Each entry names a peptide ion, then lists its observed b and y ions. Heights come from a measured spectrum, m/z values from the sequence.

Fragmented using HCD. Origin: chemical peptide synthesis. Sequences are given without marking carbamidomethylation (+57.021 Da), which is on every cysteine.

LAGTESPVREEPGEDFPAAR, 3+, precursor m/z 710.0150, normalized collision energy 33
175.119 14 y1
185.128 30 b2
207.627 2 y4++
242.150 8 b3
317.193 4 y3
343.198 3 b4
414.246 21 y4
480.233 10 y9++
561.314 61 y5
676.341 9 y6
687.326 3 y12++
785.386 39 y14++
805.384 5 y7
828.902 55 y15++
862.405 8 y8
893.424 30 y16++
906.426 1 b17++
943.948 13 y17++
959.458 33 y9
972.458 100 y18++
1007.977 46 y19++
1088.501 3 y10
1169.580 14 b11
1217.543 3 y11

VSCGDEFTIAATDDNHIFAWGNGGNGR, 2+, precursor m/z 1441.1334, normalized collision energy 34
175.119 26 y1
574.269 19 y6
631.291 69 y7
817.370 63 y8
888.407 29 y9
1035.475 100 y10
1148.560 34 y11
1399.661 28 y13
1801.800 26 y17

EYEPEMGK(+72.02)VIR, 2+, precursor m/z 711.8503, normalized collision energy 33
175.119 12 y1
288.203 6 y2
293.113 14 b2
387.271 7 y3
388.228 1 y6++
422.156 1 b3
501.276 28 y8++
587.388 3 y4
644.409 27 y5
775.449 37 y6
904.492 19 y7
1001.545 100 y8
1130.587 13 y9

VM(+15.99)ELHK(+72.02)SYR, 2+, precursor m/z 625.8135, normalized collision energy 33
175.119 49 y1
247.111 20 b2
338.182 8 y2
376.154 32 b3
381.698 22 y5++
425.214 31 y3
438.240 30 y6++
502.762 16 y7++
576.279 50 y8++
625.330 94 y4
762.389 100 y5
875.473 48 y6
1004.516 83 y7

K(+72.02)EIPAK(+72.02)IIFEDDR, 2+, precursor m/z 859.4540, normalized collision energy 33
175.119 17 y1
290.146 15 y2
330.166 52 b2
405.173 3 y3
443.250 24 b3
534.215 4 y4
638.333 11 y10++
681.284 11 y5
694.875 4 y11++
794.368 13 y6
907.452 13 y7
924.540 2 b7
1107.568 8 y8
1178.605 8 y9
1275.658 100 y10
1388.742 13 y11
1517.785 3 y12

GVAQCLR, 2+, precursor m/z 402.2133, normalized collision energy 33
157.097 65 b2
175.119 58 y1
228.134 18 b3
288.203 10 y2
576.292 69 y4
647.329 100 y5

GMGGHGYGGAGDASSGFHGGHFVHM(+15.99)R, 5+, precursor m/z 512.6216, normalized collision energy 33
175.119 23 y1
189.069 23 b2
230.110 10 y3++
322.154 9 y2
353.179 5 y5++
433.205 16 y11+++
459.213 41 y3
462.216 24 y12+++
478.730 15 y8++
491.226 40 y13+++
497.193 6 b6
514.905 20 y14+++
547.259 47 y9++
553.248 14 y15+++
558.282 24 y4
572.255 6 y16+++
620.793 12 y10++
649.304 41 y11++
660.256 8 b7
660.257 8 b16++
692.820 77 y12++
705.350 38 y5
717.277 14 b8
736.336 100 y13++
771.855 36 y14++
774.299 36 b9
842.409 6 y6
845.336 11 b10
857.879 25 y16++
950.419 6 y19++
956.452 20 y8